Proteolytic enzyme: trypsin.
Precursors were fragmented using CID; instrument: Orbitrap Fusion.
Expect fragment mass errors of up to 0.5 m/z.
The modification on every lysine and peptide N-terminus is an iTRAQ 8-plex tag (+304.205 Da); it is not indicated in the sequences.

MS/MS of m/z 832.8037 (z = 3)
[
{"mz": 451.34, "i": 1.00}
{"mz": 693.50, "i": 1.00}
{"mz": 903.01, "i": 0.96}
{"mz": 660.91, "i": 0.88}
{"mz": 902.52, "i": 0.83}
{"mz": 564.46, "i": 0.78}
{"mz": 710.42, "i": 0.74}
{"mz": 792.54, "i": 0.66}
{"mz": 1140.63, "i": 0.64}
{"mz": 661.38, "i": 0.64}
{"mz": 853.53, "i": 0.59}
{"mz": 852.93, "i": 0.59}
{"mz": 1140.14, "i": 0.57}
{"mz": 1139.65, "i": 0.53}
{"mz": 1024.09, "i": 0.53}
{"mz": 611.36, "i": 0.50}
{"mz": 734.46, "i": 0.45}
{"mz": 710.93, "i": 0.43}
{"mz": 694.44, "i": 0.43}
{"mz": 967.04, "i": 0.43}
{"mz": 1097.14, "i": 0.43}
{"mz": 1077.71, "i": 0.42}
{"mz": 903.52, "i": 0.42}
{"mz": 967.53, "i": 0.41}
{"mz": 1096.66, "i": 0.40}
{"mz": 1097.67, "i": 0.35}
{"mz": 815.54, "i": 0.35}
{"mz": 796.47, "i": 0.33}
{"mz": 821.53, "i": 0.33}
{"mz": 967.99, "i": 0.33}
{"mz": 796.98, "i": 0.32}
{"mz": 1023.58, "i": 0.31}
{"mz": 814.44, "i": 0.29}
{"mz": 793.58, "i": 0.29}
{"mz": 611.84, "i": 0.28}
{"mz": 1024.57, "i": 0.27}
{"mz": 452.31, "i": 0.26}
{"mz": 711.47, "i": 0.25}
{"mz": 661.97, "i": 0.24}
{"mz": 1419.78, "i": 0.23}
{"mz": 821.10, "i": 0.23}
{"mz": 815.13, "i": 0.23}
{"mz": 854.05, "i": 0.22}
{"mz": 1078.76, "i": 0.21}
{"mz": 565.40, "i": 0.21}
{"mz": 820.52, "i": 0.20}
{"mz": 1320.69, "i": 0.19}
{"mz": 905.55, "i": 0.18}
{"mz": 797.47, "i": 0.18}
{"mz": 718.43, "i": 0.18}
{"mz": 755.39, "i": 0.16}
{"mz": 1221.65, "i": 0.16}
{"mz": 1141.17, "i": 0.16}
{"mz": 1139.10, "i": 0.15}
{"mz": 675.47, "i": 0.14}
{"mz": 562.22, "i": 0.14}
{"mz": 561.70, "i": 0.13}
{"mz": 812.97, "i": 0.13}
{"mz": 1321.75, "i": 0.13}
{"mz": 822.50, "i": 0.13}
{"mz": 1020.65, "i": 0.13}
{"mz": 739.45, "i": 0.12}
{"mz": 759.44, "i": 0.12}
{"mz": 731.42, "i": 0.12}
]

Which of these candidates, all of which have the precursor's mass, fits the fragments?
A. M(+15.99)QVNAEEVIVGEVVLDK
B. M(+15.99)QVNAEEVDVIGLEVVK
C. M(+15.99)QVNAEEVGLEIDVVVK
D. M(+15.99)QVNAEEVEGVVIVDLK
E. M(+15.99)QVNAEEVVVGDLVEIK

E, sequence M(+15.99)QVNAEEVVVGDLVEIK. b and y ions matched to peaks: 6 for A, 6 for B, 6 for C, 7 for D and 12 for E.

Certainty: 99%
Assignments:
| m/z | ion |
|---|---|
| 451.34 | y1 |
| 564.46 | y2 |
| 693.50 | y3 |
| 792.54 | y4 |
| 905.55 | y5 |
| 1020.65 | y6 |
| 1077.71 | y7 |
| 1221.65 | b8 |
| 611.36 | b8^2 |
| 1320.69 | b9 |
| 660.91 | b9^2 |
| 1419.78 | b10 |
| 710.42 | b10^2 |
| 796.47 | b12^2 |
| 902.52 | b14^2 |
| 967.04 | b15^2 |
| 675.47 | y3-H2O |
| 852.93 | b13^2 or y13^2 |
| 1023.58 | b16^2 or y16^2 |
| 565.40 | y2 iso1 |
| 694.44 | y3 iso1 |
| 793.58 | y4 iso1 |
| 1078.76 | y7 iso1 |
| 1321.75 | b9 iso1 |